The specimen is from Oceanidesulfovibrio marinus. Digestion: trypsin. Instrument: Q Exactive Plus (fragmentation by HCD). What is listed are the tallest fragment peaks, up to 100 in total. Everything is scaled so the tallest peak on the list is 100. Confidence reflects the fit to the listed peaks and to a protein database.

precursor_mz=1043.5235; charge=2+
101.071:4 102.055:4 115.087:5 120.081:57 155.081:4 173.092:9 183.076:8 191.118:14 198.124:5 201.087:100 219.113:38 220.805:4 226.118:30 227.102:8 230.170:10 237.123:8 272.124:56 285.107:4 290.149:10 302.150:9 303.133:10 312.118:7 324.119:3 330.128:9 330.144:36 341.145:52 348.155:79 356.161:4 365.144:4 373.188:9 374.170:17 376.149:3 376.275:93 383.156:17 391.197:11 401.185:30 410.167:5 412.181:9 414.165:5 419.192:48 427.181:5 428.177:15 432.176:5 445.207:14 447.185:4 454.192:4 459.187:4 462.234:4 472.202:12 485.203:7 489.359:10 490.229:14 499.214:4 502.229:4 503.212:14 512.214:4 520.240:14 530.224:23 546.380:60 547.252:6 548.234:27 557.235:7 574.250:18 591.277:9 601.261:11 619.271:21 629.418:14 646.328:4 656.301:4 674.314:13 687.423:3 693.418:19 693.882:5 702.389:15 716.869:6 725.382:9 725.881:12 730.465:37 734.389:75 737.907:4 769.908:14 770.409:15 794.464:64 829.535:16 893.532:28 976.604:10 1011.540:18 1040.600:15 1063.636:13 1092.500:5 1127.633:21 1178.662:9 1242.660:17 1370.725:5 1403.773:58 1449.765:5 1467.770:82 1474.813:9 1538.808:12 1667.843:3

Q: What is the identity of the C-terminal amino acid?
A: Residue: lysine (K).

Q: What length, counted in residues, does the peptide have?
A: Residues: 17.

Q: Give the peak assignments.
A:
376.275  y1
489.359  y2
546.380  y3
693.418  y4
794.464  y5
893.532  y6
1040.600  y7
1127.633  y8
1242.660  y9
1370.725  y10
1467.770  y11
734.389  y11(2+)
1538.808  y12
769.908  y12(2+)
1667.843  y13
201.087  b2
348.155  b3
419.192  b4
548.234  b5
619.271  b6
629.418  y4-CH4SO
730.465  y5-CH4SO
829.535  y6-CH4SO
976.604  y7-CH4SO
1063.636  y8-CH4SO
1178.662  y9-CH4SO
1403.773  y11-CH4SO
1449.765  y11-H2O
702.389  y11-CH4SO(2+)
725.382  y11-H2O(2+)
725.881  y11-NH3(2+)
1474.813  y12-CH4SO
737.907  y12-CH4SO(2+)
183.076  b2-H2O
330.144  b3-H2O
401.185  b4-H2O
530.224  b5-H2O
601.261  b6-H2O
102.055  a1
173.092  a2
391.197  a4
520.240  a5
591.277  a6
191.118  int AF-CO
198.124  int PQ-CO
219.113  int AF
226.118  int PQ
272.124  int AEA
290.149  int AFA
341.145  int PQD
412.181  int APQD
428.177  int PQDS
674.314  int PQDSFV
101.071  immonium Q
120.081  immonium F
230.170  intact tag
770.409  y12(2+) iso1

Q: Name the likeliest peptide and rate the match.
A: EAFAEAPQDSFVTM[Oxidation]GIK[TMT6plex]
Confidence in the match: almost certain

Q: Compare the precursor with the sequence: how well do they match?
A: Expected m/z 1043.5219; deviation +1.6 ppm.